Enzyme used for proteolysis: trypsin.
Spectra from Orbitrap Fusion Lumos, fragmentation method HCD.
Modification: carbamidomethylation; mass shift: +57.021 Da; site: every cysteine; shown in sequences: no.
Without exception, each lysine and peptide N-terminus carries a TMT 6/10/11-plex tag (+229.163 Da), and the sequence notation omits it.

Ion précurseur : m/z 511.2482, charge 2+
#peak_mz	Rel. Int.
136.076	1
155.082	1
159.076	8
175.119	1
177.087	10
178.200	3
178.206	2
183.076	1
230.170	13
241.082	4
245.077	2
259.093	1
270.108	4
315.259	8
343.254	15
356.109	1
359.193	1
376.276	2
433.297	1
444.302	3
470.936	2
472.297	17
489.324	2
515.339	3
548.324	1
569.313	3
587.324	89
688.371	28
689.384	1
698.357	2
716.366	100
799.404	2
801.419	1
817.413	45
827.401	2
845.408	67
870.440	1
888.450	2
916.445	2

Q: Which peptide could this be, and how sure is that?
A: {"IEDEEAS": "99%"}

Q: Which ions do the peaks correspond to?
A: 159.076 -> y(2)-H2O, 177.087 -> y(2), 230.170 -> cleaved tag, 241.082 -> internal EE-H2O, 245.077 -> internal ED, 259.093 -> internal EE, 315.259 -> a(1), 343.254 -> b(1), 444.302 -> a(2), 472.297 -> b(2), 569.313 -> b(3)-H2O, 587.324 -> b(3), 688.371 -> a(4), 698.357 -> b(4)-H2O, 716.366 -> b(4), 817.413 -> a(5), 827.401 -> b(5)-H2O, 845.408 -> b(5), 888.450 -> a(6), 916.445 -> b(6)